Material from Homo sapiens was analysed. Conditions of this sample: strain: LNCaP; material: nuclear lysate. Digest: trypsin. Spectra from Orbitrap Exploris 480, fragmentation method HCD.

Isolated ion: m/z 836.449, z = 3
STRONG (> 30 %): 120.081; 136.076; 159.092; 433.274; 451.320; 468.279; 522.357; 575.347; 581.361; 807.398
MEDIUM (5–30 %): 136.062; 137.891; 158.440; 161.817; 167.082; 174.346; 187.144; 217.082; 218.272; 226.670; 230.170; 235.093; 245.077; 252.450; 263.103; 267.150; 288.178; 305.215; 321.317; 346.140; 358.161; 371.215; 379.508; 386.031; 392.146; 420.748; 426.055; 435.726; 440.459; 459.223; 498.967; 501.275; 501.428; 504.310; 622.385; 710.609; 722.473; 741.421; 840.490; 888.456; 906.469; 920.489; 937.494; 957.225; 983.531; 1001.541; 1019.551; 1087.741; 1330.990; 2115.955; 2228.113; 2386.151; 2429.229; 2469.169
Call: [TMTpro]-QAAPC[Dioxidation]VLFFDELDSIAK[TMTpro]
Posterior probability: 0.90
Not ruled out: nothing close
PTMs: a TMTpro tag on the N-terminus, dioxidation on C5 and a TMTpro tag on K17 | Calculated monoisotopic mass: 2506.3275 Da | Share of listed intensity explained: 52% | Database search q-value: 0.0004 | Protein: Transitional endoplasmic reticulum ATPase (VCP, P55072) | Observed mass: 2506.325 Da | Residues whose order the peaks leave open: P4-C5, F8-D13, S14-I15
Interpreted peaks:
mz,ion
575.347,b3
522.357,y2
120.081,imm F
451.320,y1
807.398,b5
433.274,b1
504.310,b2
245.077,int DE
1001.541,b7-H2O
217.082,int DE-CO
722.473,y4
1019.551,b7
305.215,tag ion
906.469,b6
263.103,int FD
358.161,int DEL
888.456,b6-H2O
392.146,int FDE